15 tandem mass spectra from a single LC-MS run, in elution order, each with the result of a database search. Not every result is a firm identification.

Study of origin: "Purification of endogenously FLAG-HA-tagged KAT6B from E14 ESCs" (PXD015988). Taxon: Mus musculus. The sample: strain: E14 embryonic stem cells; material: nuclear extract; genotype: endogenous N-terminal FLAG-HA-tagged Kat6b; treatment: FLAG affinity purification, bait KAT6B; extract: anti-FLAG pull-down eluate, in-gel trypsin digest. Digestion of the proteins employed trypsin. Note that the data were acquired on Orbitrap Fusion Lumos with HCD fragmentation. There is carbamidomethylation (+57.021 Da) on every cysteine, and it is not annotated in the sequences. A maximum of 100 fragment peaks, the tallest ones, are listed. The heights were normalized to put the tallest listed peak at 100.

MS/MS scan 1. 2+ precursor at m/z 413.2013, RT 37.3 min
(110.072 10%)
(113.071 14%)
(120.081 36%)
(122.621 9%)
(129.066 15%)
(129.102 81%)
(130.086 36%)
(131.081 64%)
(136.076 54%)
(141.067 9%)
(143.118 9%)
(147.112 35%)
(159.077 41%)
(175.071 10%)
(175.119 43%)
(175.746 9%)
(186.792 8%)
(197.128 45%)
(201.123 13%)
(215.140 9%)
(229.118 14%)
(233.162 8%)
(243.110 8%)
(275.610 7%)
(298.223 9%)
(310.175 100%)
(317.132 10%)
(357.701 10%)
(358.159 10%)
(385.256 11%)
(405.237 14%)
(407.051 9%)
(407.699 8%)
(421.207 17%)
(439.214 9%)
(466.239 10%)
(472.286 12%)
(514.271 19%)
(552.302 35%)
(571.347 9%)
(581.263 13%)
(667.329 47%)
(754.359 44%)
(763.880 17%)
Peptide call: ASDLEYK
Estimated probability: 0.99
Next best: none close
Error: -4.3 ppm | Share of listed intensity explained: 61% | Bonds covered: 6 of 6 | Taxon: Mus musculus | Residues whose order the peaks leave open: none
Peak annotations: y1-H2O at 129.102, y1-NH3 at 130.086, a2 at 131.081, imm Y at 136.076, b2-H2O at 141.067, y1 at 147.112, b2 at 159.077, internal DL-CO at 201.123, internal DL at 229.118, y2 at 310.175, internal DLE at 358.159, y3-H2O at 421.207, y3 at 439.214, y4 at 552.302, y5 at 667.329, y6 at 754.359

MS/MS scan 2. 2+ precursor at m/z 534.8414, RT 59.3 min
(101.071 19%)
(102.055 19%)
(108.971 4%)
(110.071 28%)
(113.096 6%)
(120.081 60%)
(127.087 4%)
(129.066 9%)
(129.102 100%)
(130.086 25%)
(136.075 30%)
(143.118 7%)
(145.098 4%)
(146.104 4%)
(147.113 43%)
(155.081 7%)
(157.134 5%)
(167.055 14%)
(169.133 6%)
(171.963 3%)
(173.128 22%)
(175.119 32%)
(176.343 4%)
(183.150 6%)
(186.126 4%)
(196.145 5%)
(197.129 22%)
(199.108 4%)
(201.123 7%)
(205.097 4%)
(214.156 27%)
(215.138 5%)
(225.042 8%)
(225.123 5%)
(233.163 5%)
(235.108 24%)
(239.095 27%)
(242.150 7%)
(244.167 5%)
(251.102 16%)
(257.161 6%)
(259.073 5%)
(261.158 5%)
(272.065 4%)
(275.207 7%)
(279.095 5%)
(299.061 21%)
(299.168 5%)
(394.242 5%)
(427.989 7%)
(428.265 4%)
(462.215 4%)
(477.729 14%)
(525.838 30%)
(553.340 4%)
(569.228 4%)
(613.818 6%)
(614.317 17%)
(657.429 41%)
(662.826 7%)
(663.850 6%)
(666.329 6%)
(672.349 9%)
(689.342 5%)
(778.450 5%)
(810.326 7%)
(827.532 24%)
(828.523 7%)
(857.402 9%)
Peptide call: QLGLPTALKK
Estimated probability: 0.99
Next best: none close
Error: -1.9 ppm | Share of listed intensity explained: 37% | Bonds covered: 5 of 9 | Residues whose order the peaks leave open: Q1-L2, P5-L8
Peak annotations: a1 at 101.071, y1-H2O at 129.102, y1-NH3 at 130.086, y1 at 147.113, a2 at 214.156, b2-NH3 at 225.123, b2 at 242.150, y2 at 275.207, b3 at 299.168, b4-H2O at 394.242, precursor-H2O++ at 525.838, y6 at 657.429, y8 at 827.532

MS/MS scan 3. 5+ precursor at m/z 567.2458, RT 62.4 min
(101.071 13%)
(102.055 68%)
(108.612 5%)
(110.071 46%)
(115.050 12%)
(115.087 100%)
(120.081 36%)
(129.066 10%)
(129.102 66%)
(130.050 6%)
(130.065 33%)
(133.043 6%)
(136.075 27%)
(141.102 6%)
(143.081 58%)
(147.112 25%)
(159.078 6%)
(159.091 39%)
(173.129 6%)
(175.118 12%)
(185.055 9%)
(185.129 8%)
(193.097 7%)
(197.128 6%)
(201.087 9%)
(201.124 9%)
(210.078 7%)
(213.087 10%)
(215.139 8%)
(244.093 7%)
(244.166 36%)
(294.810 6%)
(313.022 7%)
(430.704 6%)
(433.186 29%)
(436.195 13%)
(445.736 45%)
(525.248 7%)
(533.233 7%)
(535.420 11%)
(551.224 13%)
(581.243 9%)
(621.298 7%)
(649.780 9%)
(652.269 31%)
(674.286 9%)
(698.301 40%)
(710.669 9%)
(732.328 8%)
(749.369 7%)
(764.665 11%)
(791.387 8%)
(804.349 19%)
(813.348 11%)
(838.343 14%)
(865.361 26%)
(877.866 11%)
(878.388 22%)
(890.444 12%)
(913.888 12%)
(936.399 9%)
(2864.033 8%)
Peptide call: AAPVHTGEEDAEETPHHWWTDTCR
Estimated probability: 0.90
Next best: none close
Error: -2.4 ppm | Share of listed intensity explained: 45% | Bonds covered: 11 of 23 | Taxon: Mus musculus | Residues whose order the peaks leave open: P3-A11, E13-T14, H17-W18, T22-C23
Peak annotations: imm E at 102.055, imm H at 110.071, a2 at 115.087, imm C(cam) at 133.043, b2 at 143.081, imm W at 159.091, y1 at 175.118, y3 at 436.195, y4 at 551.224, y8++ at 581.243, internal PVHTGE at 621.298, y9++ at 649.780, y5 at 652.269, y10++ at 698.301, y12-H2O++ at 804.349, y12++ at 813.348, y6 at 838.343, y13++ at 877.866

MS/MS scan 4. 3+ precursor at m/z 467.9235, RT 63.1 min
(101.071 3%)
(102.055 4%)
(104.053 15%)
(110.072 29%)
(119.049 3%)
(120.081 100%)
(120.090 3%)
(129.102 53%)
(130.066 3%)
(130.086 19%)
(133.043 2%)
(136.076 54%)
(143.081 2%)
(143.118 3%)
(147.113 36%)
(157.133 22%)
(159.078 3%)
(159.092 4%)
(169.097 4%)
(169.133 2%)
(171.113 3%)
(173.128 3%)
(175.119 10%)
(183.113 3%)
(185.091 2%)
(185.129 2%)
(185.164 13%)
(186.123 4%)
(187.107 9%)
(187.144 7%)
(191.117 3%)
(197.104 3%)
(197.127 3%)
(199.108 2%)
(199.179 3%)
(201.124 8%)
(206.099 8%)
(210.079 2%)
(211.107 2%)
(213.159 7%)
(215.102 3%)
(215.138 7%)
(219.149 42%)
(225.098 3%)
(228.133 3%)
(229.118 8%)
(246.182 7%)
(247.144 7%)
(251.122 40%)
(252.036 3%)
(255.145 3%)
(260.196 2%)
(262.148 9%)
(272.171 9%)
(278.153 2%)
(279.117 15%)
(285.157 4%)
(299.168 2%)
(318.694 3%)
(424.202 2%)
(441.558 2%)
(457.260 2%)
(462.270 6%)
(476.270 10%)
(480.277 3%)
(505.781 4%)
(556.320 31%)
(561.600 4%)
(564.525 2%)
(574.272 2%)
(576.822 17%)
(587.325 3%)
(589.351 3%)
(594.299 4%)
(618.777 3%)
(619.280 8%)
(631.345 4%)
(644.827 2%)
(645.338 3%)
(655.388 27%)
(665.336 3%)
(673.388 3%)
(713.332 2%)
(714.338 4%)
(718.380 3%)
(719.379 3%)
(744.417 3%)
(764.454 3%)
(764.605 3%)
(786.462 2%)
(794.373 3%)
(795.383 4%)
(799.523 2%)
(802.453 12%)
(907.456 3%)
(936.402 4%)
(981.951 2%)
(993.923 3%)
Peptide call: LDVDSKLNEQLK
Estimated probability: 0.90
Next best: none close
Error: -1.7 ppm | Share of listed intensity explained: 18% | Bonds covered: 6 of 11 | Taxon: Mus musculus | Residues whose order the peaks leave open: L1-D2, V3-D4, S5-K6, N8-Q10
Peak annotations: imm Q at 101.071, imm E at 102.055, y1-H2O at 129.102, y1-NH3 at 130.086, y1 at 147.113, a2 at 201.124, b2-H2O at 211.107, b2 at 229.118, y2 at 260.196, y8++ at 480.277, y10++ at 587.325, y5 at 631.345, y6 at 744.417

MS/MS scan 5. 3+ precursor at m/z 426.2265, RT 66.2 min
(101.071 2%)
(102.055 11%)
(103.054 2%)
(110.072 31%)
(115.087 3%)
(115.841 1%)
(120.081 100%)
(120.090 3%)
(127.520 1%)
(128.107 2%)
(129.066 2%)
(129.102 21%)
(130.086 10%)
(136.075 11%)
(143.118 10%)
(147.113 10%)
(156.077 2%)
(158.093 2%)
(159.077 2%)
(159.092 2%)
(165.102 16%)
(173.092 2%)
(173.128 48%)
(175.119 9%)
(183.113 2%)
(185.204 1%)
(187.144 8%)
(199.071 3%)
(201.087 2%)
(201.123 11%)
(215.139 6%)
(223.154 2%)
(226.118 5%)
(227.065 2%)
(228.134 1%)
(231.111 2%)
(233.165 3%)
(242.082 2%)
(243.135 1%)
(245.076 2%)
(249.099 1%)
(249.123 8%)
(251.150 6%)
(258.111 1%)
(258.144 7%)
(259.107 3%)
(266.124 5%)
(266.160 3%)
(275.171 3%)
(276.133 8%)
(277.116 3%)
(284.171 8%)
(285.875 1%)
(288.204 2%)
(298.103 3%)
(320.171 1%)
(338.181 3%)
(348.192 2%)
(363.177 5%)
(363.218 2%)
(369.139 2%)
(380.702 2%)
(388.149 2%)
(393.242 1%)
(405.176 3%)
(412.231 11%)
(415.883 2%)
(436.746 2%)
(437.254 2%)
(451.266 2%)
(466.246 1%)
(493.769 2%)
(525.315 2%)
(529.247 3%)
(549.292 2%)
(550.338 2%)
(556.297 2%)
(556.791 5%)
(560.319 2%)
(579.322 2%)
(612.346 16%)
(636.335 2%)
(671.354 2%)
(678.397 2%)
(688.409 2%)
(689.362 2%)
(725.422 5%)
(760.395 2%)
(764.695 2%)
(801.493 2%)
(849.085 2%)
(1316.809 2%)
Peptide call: FQEFLSIHQK
Estimated probability: 0.99
Next best: none close
Error: -2.7 ppm | Share of listed intensity explained: 67% | Bonds covered: 8 of 9 | Taxon: Mus musculus | Residues whose order the peaks leave open: F1-Q2
Peak annotations: imm Q at 101.071, imm E at 102.055, imm H at 110.072, imm F at 120.081, y1-H2O at 129.102, y1-NH3 at 130.086, y1 at 147.113, internal LS-CO at 173.128, internal LS-H2O at 183.113, internal LS at 201.123, internal IH-CO at 223.154, internal EF-CO at 249.123, internal IH at 251.150, y2-NH3 at 258.144, b2-NH3 at 259.107, internal HQ at 266.124, y2 at 275.171, b2 at 276.133, internal EF at 277.116, internal SIH-H2O at 320.171, internal SIH at 338.181, internal FLS at 348.192, y6++ at 363.218, b3-NH3 at 388.149, b3 at 405.176, y3 at 412.231, y7++ at 436.746, internal LSIH at 451.266, y4 at 525.315, y9-H2O++ at 556.297, y9-NH3++ at 556.791, y5 at 612.346, y6 at 725.422

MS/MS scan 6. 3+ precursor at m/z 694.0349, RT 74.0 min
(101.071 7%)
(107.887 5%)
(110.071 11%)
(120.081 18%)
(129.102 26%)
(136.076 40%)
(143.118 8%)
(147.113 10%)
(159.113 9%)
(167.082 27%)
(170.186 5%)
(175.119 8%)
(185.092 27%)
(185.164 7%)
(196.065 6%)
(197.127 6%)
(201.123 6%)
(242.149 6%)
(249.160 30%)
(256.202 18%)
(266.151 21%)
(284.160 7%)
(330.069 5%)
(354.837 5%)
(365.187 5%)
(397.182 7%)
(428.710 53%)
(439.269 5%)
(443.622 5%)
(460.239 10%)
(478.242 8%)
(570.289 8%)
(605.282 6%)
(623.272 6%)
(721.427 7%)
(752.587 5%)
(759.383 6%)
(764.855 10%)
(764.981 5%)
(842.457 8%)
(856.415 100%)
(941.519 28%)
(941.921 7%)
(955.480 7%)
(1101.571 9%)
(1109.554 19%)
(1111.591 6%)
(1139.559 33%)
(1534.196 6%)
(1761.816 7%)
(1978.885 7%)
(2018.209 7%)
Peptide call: EKETQLLVPSVPGQNPESK
Estimated probability: 0.90
Next best: none close
Error: -0.9 ppm | Share of listed intensity explained: 54% | Bonds covered: 7 of 18 | Taxon: Mus musculus | Residues whose order the peaks leave open: E1-L6, P9-S10, P12-N15, P16-S18
Peak annotations: imm Q at 101.071, y1-H2O at 129.102, y1 at 147.113, b3-H2O++ at 185.092, internal VP at 197.127, internal QL at 242.149, internal VPS-H2O at 266.151, internal VPS at 284.160, b6++ at 365.187, internal PGQN at 397.182, y8++ at 428.710, y4 at 460.239, y9++ at 478.242, y11++ at 570.289, internal PGQNPE at 623.272, b7 at 842.457, y8 at 856.415, b8 at 941.519, y9 at 955.480, y11 at 1139.559

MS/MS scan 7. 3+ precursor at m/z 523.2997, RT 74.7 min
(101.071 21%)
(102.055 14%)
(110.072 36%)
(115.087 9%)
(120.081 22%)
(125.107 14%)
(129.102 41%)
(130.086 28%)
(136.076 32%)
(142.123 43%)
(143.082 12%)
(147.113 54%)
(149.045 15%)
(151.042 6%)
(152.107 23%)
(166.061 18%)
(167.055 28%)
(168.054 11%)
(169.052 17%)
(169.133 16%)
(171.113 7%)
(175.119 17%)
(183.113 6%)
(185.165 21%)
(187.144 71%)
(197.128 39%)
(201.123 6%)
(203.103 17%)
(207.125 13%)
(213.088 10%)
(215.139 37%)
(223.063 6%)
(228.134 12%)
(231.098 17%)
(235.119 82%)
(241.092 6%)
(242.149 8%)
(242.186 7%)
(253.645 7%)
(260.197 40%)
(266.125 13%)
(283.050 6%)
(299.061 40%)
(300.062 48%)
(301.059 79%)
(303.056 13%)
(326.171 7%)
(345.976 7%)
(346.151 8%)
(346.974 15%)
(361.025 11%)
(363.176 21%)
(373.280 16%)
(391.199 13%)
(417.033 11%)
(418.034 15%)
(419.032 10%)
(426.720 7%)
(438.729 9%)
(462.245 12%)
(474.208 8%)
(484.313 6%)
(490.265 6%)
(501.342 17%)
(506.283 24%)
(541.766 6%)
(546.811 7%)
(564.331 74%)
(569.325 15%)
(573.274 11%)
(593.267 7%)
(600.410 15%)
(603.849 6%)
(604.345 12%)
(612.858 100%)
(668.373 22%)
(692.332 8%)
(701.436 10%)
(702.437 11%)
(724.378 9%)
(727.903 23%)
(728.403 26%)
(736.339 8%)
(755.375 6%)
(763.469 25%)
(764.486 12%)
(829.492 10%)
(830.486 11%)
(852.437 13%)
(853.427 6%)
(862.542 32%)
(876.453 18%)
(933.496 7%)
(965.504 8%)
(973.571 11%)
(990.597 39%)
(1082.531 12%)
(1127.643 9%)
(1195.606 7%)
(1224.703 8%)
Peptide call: LTEPHQVYVQILK
Estimated probability: 0.99
Next best: none close
Error: +0.2 ppm | Share of listed intensity explained: 48% | Bonds covered: 12 of 12 | Taxon: Mus musculus | Residues whose order the peaks leave open: none
Peak annotations: imm Q at 101.071, imm E at 102.055, imm H at 110.072, y1-H2O at 129.102, y1-NH3 at 130.086, imm Y at 136.076, y1 at 147.113, y3++ at 187.144, b2-H2O at 197.128, b2 at 215.139, y2-H2O at 242.186, y2 at 260.197, b3-H2O at 326.171, internal PHQ at 363.176, y3 at 373.280, internal QVY at 391.199, internal PHQV at 462.245, y4-NH3 at 484.313, internal QVYV at 490.265, y4 at 501.342, y9++ at 564.331, y5 at 600.410, y10-NH3++ at 604.345, y10++ at 612.858, y11-H2O++ at 668.373, internal PHQVYV at 724.378, y12++ at 727.903, y12++ isotope at 728.403, y6 at 763.469, y7 at 862.542, y8-NH3 at 973.571, y8 at 990.597, b10 at 1195.606, y10 at 1224.703

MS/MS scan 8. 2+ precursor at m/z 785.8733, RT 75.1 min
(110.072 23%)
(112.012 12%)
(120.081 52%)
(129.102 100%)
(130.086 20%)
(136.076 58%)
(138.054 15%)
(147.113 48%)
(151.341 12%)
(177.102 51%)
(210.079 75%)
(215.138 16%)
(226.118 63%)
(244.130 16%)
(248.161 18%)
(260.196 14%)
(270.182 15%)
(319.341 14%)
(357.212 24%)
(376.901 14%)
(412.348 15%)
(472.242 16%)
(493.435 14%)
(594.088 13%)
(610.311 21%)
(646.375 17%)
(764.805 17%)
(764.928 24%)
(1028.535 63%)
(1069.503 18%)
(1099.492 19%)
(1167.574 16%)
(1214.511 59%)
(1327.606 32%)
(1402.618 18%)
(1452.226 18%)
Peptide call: DKLDSCIEAFGSTK
Estimated probability: 0.90
Next best: none close
Error: -1.5 ppm | Share of listed intensity explained: 41% | Bonds covered: 6 of 13 | Taxon: Mus musculus | Residues whose order the peaks leave open: D1-K2, S5-E8, A9-S12
Peak annotations: imm F at 120.081, y1-H2O at 129.102, y1-NH3 at 130.086, y1 at 147.113, b2-H2O at 226.118, b2 at 244.130, y2 at 248.161, b3 at 357.212, b4 at 472.242, y6 at 610.311, y10 at 1099.492, y12 at 1327.606

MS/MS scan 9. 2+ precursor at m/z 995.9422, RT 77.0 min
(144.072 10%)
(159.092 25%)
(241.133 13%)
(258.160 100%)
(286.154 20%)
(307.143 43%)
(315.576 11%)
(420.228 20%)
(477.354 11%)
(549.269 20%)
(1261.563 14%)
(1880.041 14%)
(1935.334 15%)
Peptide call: WVEEADNNENLQEICK
Estimated probability: 0.90
Next best: none close
Error: -2.0 ppm | Share of listed intensity explained: 72% | Bonds covered: 4 of 15 | Taxon: Mus musculus | Residues whose order the peaks leave open: W1-V2, E3-Q12, C15-K16
Peak annotations: imm W at 159.092, a2 at 258.160, b2 at 286.154, y2 at 307.143, y3 at 420.228, y4 at 549.269

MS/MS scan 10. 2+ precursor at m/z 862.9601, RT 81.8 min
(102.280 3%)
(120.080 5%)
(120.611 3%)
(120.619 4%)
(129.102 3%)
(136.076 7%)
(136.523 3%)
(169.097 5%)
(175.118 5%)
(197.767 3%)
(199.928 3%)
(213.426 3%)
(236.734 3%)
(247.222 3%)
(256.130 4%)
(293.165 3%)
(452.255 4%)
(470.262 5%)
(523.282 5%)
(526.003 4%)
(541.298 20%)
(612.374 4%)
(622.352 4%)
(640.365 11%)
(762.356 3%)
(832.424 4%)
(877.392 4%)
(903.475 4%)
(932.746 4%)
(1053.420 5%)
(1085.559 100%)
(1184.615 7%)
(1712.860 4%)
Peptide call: APASTLVPGVSEVSASPR
Estimated probability: 0.90
Next best: none close
Error: -2.8 ppm | Share of listed intensity explained: 69% | Bonds covered: 5 of 17 | Residues whose order the peaks leave open: A1-P2, A3-L6, P8-V10, S11-P17
Peak annotations: b2 at 169.097, y1 at 175.118, internal PAS at 256.130, internal PASTL at 470.262, b6-H2O at 523.282, b6 at 541.298, a7 at 612.374, b7-H2O at 622.352, b7 at 640.365, y8 at 832.424, y11 at 1085.559, y12 at 1184.615

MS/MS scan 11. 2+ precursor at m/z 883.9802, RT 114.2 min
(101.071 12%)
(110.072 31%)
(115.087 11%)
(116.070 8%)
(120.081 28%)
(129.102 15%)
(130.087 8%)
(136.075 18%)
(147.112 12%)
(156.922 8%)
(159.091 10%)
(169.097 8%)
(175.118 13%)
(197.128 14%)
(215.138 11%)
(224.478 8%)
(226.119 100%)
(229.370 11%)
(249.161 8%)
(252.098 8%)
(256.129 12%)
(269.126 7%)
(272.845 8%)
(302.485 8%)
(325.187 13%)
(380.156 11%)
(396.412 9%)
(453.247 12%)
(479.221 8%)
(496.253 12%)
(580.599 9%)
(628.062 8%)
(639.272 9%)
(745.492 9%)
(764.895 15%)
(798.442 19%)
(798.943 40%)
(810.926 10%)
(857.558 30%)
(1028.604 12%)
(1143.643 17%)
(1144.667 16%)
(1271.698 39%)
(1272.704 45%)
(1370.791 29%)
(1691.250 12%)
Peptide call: GNPQVQDGNPVILLFR
Estimated probability: 0.90
Next best: none close
Error: -0.9 ppm | Share of listed intensity explained: 40% | Bonds covered: 7 of 15 | Taxon: Mus musculus | Residues whose order the peaks leave open: G1-N2, D7-N9, P10-F15
Peak annotations: imm Q at 101.071, imm F at 120.081, y1 at 175.118, b3-NH3 at 252.098, b3 at 269.126, internal PQV at 325.187, b4-NH3 at 380.156, internal PQVQ at 453.247, b5-NH3 at 479.221, b5 at 496.253, y14++ at 798.442, y7 at 857.558, y10 at 1143.643, y11 at 1271.698, y11 isotope at 1272.704, y12 at 1370.791

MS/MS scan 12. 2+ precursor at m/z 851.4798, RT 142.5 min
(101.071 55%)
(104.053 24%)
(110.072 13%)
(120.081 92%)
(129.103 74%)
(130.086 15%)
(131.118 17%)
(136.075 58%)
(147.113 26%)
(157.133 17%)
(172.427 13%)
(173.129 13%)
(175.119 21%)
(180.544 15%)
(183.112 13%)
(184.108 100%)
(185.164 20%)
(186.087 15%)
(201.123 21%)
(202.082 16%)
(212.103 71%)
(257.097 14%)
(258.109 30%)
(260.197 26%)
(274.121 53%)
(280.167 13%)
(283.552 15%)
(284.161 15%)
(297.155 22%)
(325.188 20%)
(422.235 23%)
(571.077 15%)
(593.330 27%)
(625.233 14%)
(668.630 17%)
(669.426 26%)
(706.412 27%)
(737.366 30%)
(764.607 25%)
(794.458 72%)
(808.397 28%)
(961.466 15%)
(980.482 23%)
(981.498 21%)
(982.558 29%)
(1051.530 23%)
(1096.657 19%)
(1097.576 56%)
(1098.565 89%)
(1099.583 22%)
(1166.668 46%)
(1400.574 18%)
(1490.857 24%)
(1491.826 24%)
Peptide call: NPPNLALYLLGFELK
Estimated probability: 0.99
Next best: none close
Error: -3.0 ppm | Share of listed intensity explained: 43% | Bonds covered: 8 of 14 | Taxon: Mus musculus | Residues whose order the peaks leave open: P3-L7, Y8-L9, F12-E13
Peak annotations: imm F at 120.081, y1-H2O at 129.103, y1-NH3 at 130.086, imm Y at 136.075, y1 at 147.113, a2 at 184.108, b2 at 212.103, y2 at 260.197, internal PNL at 325.188, y5 at 593.330, y6 at 706.412, y14++ at 794.458, y8 at 982.558, b11 at 1166.668, y13 at 1490.857

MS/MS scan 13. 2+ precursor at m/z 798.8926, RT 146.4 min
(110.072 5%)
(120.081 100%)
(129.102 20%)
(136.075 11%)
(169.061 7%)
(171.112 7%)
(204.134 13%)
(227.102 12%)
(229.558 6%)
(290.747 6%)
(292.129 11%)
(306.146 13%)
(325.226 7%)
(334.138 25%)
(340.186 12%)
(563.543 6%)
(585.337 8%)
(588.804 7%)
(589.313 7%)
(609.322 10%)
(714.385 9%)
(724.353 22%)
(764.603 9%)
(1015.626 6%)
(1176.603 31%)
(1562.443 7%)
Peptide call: [Acetyl]-SGFSPELIDYLEGK
Estimated probability: 0.90
Next best: none close
Error: -0.8 ppm | Share of listed intensity explained: 78% | Bonds covered: 5 of 13 | Taxon: Mus musculus | Residues whose order the peaks leave open: S1-F3, P5-I8, Y10-E12, G13-K14
Peak annotations: imm F at 120.081, y1-H2O at 129.102, imm Y at 136.075, b2-H2O at 169.061, y2 at 204.134, internal PE at 227.102, internal GFS at 292.129, a3 at 306.146, b3 at 334.138, internal PEL at 340.186, y10++ at 588.804, y5 at 609.322, y6 at 724.353, y10 at 1176.603

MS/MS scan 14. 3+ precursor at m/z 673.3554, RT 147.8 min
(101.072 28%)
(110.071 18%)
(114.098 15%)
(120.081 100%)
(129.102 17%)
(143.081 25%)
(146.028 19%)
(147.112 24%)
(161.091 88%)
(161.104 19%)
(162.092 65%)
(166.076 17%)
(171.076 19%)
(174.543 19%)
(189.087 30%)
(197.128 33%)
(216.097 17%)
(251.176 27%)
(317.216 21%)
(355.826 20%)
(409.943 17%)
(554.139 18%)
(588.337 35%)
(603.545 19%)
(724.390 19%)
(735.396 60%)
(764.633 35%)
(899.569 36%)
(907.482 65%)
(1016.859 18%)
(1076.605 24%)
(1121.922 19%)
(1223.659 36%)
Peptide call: TSQDLIHFLEVFAAEGLK
Estimated probability: 0.90
Next best: none close
Error: -3.8 ppm | Share of listed intensity explained: 53% | Bonds covered: 7 of 17 | Taxon: Mus musculus | Residues whose order the peaks leave open: T1-S2, Q3-H7, L9-V11, A13-E15, G16-L17
Peak annotations: imm Q at 101.072, imm H at 110.071, imm F at 120.081, y1-H2O at 129.102, internal AA at 143.081, y1 at 147.112, a2 at 161.091, b2-H2O at 171.076, b2 at 189.087, internal SQ at 216.097, y3 at 317.216, y6 at 588.337, y7 at 735.396, y10 at 1076.605, y11 at 1223.659

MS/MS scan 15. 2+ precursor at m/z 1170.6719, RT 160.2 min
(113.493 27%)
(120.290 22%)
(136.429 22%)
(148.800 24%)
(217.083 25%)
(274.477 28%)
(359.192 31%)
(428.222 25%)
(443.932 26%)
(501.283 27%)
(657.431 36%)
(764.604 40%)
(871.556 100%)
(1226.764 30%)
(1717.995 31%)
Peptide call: ITSGLSEANIQELLLTLNGIIK
Estimated probability: 0.60
Next best: something else, probability 0.40
Peak annotations: b4 at 359.192, y6 at 657.431, y8 at 871.556, y11 at 1226.764